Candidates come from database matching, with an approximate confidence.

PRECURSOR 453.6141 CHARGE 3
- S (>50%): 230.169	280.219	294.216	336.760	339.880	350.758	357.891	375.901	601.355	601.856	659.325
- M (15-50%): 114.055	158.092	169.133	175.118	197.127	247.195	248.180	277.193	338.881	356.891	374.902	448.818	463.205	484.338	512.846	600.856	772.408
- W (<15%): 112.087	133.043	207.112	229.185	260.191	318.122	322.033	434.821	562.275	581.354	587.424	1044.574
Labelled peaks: y1 +R (175.118), y4 +AGC[Carbamidomethyl] (463.205), y5 +V (562.275), y6 +P (659.325), y7 +I (772.408), b1 +[TMT6plex]-K[TMT6plex] (587.424), b1(2+) (294.216), b2(2+) +I (350.758), b4(2+) +PV (448.818), b5(2+) +A (484.338), b6(2+) +G (512.846), y1-17 (158.092), y2-17 (318.122), imm. R-17 (112.087), imm. C(cam) (133.043), whole tag (230.169)
Sequence: [TMT6plex]-K[TMT6plex]IPVAGC[Carbamidomethyl]R
Conf.: 99%
Modifications: a TMT 6/10/11-plex tag on the N-terminus, a TMT 6/10/11-plex tag on K1 and carbamidomethylation on C7 | Chemical formula: C54[13C]8H109N15[15N]2O14S | Bonds covered: 7 of 7 | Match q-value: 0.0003 | From protein: Translation initiation factor IF-2, mitochondrial (Mtif2, Q91YJ5) | Protein's organism: Mus musculus | Measured neutral mass: 1357.820 Da | Order not fixed by the main ion series: none

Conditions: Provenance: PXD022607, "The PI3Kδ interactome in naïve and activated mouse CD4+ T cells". Taxon: Mus musculus. Experimental condition: material: CD4+ T cell blasts; extract: streptavidin affinity purification; mixed: p110δ-AviTag vs control pull-down, unstimulated vs TCR-stimulated. The proteins underwent trypsin digestion. Spectra were recorded on Q Exactive Plus using HCD fragmentation.